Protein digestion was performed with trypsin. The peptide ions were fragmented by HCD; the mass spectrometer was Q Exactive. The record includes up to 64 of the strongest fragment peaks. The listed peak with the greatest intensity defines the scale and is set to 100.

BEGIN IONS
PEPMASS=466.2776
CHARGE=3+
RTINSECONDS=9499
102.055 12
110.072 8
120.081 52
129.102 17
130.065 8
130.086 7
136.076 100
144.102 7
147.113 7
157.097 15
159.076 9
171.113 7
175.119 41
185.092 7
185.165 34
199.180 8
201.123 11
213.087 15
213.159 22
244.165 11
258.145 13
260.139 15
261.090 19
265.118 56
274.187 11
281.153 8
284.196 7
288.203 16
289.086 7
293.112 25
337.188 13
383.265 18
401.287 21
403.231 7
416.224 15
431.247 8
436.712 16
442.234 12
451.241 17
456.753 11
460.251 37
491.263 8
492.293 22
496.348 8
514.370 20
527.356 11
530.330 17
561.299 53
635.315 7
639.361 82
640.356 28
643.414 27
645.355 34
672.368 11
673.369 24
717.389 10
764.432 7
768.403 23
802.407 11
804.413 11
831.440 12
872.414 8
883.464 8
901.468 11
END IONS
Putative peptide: LVIGIPSGVTGVER
Assignment confidence: confident
Formula: C62H109N17O19; Error: +1.7 ppm; Explained intensity: 27%; Bond coverage: 9 of 13; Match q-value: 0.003; Order taken from the database: L1-V2, I3-G4, G8-V9, V12-E13
Explained peaks: y1 = 175.119 | y3 = 403.231 | y4 = 460.251 | y5 = 561.299 | y5²⁺ = 281.153 | y7 = 717.389 | y8 = 804.413 | y9 = 901.468 | y9²⁺ = 451.241 | b2 = 213.159 | b4 = 383.265 | b5 = 496.348 | y4-H2O = 442.234 | y9-H2O = 883.464 | a2 = 185.165 | internal GVT = 258.145 | internal IGI = 284.196 | E immonium = 102.055